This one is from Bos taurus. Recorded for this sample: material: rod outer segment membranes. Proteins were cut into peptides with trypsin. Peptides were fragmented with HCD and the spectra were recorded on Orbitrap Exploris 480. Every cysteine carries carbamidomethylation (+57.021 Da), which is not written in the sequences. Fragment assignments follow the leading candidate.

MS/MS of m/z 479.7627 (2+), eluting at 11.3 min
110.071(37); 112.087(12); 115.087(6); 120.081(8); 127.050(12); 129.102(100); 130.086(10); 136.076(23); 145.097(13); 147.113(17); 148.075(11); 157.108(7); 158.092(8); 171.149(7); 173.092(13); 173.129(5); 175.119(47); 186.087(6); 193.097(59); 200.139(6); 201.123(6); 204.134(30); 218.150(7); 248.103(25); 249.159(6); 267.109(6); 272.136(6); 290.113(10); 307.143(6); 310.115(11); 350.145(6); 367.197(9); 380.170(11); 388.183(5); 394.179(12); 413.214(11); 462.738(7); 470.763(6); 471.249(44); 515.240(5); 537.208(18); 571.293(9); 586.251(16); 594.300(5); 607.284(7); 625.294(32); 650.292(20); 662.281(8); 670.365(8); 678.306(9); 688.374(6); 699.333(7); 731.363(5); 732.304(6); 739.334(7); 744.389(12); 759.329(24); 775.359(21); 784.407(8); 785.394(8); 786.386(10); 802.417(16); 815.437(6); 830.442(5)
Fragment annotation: y1 175.12; y6 688.37; y7 802.42; b5 571.29; b6 670.37; b7 784.41; y1-H2O 157.11; y1-NH3 158.09; y2-NH3 272.14; y7-NH3 785.39; precursor-H2O 2+ 470.76; precursor-NH3 2+ 471.25; imm. R-NH3 112.09
Plausible peptides:
1) RNNSVVNR 98%
Elemental formula: C37H67N17O13
Theoretical neutral mass: 957.5104 Da
Matched intensity: 20%
Bonds covered: 5 of 7
From protein: Bifunctional purine biosynthesis protein ATIC (ATIC, Q0VCK0)
Residues: 390-397
Organism: Bos taurus